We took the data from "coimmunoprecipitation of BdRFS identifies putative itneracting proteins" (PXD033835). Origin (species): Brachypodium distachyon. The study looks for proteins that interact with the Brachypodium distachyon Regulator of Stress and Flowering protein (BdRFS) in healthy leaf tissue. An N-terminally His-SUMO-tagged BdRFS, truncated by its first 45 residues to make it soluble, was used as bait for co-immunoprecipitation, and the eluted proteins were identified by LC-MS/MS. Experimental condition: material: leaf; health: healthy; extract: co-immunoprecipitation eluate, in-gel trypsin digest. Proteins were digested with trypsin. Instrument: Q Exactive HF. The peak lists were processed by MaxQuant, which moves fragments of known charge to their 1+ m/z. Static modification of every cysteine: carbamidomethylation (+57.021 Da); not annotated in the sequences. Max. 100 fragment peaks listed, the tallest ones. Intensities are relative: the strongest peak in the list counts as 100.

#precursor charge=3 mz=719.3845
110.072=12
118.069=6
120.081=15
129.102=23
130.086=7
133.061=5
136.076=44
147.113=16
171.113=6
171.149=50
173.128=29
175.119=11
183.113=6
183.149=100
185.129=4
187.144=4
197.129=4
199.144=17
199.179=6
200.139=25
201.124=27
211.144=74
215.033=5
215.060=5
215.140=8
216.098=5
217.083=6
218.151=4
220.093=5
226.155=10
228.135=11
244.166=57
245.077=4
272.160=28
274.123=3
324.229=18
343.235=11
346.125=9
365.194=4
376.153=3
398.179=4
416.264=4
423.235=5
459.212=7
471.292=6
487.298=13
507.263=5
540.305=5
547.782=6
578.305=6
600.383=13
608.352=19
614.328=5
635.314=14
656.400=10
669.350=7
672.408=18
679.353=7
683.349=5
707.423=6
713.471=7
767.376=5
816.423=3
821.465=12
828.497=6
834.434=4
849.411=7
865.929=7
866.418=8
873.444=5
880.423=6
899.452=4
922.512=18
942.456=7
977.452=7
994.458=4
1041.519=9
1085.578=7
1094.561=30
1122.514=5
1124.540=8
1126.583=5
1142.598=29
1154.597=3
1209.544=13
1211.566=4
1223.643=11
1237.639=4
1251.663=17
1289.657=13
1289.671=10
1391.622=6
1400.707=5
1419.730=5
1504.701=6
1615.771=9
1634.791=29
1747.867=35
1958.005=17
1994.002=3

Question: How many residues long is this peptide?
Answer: A total of 19 residues.

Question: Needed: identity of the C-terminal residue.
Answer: The residue is lysine (K).

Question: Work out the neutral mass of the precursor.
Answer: It comes to 2155.132 Da, via (m/z − 1.00728) × 3.

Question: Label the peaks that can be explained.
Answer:
y1	147.11
y2	244.17
y3	343.24
y4	471.29
y5	608.35
y6	707.42
y7	821.47
y8	922.51
y9	1085.58
y10	1142.60
y11	1289.67
y13²⁺	767.38
y14	1634.79
y15	1747.87
y17	1958.01
b2	199.14
y1-H2O	129.10
y1-NH3	130.09
y2-H2O	226.16
y12-H2O	1400.71
y15-NH3²⁺	865.93
b15-H2O²⁺	834.43
a2	171.15
internal-PII	324.23
internal-TDE	346.13
internal-VHQ	365.19
internal-ITDE	459.21
internal-PIITD	540.31
internal-PIITDE	669.35
immonium H	110.07
immonium F	120.08
immonium Y	136.08

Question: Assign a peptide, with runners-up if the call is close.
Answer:
1) VVPIITDEFGYTNVHQVPK (secure, 99%)